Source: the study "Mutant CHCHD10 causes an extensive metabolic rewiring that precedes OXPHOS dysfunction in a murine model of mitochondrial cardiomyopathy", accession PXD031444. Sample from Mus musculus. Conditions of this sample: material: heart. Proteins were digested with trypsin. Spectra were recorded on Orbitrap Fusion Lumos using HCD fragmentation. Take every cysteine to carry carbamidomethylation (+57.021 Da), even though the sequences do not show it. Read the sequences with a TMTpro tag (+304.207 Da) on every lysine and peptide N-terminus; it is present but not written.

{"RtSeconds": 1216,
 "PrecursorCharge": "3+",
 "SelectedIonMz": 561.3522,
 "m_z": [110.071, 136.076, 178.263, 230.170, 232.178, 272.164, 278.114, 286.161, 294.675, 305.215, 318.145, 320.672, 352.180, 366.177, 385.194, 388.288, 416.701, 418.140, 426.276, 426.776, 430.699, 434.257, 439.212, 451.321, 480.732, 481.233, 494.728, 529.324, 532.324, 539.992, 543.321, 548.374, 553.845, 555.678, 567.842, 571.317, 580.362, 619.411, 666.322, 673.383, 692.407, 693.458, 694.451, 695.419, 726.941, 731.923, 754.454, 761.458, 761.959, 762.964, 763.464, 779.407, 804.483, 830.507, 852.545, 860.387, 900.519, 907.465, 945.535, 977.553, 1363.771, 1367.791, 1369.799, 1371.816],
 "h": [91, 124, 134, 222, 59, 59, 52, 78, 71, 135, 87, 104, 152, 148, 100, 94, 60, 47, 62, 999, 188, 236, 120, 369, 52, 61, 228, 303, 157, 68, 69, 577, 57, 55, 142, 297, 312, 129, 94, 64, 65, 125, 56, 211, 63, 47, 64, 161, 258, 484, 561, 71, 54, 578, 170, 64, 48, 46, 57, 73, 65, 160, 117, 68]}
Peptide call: KDPNAPK (0.99)
Molecular formula: C57[13C]21H131N13[15N]6O20 | Monoisotopic mass: 1681.0344 Da | Mass error: +0.2 ppm | Share of listed intensity explained: 33% | Bond coverage: 5 of 6 | Precursor neutral mass: 1681.035 Da
Fragment annotation:
305.215: intact tag
426.776: b2^2
451.321: y1
532.324: b4^2
548.374: y2
555.678: precursor-17^3
567.842: b5^2
619.411: y3
830.507: y5
852.545: b2
945.535: y6